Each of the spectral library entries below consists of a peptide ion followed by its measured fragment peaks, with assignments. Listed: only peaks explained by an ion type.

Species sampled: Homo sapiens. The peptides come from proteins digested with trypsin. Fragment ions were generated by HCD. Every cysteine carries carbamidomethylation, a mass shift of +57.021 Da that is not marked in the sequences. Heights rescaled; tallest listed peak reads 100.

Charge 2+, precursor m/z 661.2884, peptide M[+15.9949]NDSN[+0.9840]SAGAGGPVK
129.10	100 = y1-H2O
585.33	75 = y7
945.46	73 = y11
743.40	70 = y9
216.10	68 = int(SAG)
1060.47	53 = y12
858.44	49 = y10
457.28	43 = y5
656.38	36 = y8
198.09	36 = b2-CH4SO
927.44	35 = y11-H2O
652.27	33 = p-H2O++
528.32	33 = y6
147.11	33 = y1
245.06	32 = b2-NH3
262.08	31 = b2
200.10	29 = int(AGA)
343.23	28 = y3
Reliability: 99%

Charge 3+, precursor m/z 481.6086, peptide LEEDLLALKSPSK
129.10	100 = y1-H2O
215.14	68 = a2
730.45	50 = y7
147.11	43 = y1
243.13	30 = b2
102.06	29 = imm. E
418.23	29 = y4
130.09	28 = y1-NH3
843.53	28 = y8
659.41	27 = y6
331.20	23 = y3
358.16	20 = int(EDL)
546.33	20 = y5
600.84	20 = y11++
665.37	17 = y12++
356.11	17 = int(EED-H2O)
469.19	11 = b4-H2O
478.81	10 = y9++
216.14	10 = y2-H2O
422.27	10 = y8++
591.83	9 = y11-H2O++
340.15	9 = int(EDL-H2O)
374.12	9 = int(EED)
234.14	8 = y2
536.32	8 = y10++
487.20	7 = b4
342.20	7 = int(DLL)
Reliability: 99%